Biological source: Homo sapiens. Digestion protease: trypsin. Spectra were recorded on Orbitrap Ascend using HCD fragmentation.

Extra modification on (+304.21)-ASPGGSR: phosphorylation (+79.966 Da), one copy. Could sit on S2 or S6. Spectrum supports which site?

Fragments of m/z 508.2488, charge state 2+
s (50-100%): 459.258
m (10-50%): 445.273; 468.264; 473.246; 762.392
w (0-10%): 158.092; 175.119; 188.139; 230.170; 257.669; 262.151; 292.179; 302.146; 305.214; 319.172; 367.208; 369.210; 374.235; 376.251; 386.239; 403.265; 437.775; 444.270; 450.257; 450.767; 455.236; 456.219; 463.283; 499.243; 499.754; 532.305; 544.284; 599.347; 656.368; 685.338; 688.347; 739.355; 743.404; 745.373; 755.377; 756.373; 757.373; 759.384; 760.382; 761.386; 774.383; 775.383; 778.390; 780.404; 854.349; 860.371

For y2 at 262.151, y3 at 319.172 and y5 at 473.246, S2 gives a match and placement on S6 gives none. The modification is on S2: (+304.21)-AS(+79.97)PGGSR.

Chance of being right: 99%
What each peak is: {"158.092": "y1-NH3", "175.119": "y1", "262.151": "y2", "302.146": "y3-NH3", "305.214": "intact tag", "319.172": "y3", "376.251": "b1", "445.273": "b2-H3PO4", "455.236": "y5-H2O", "456.219": "y5-NH3", "459.258": "precursor-H3PO4++", "473.246": "y5", "499.243": "precursor-H2O++", "599.347": "b4-H3PO4", "656.368": "b5-H3PO4", "743.404": "b6-H3PO4"}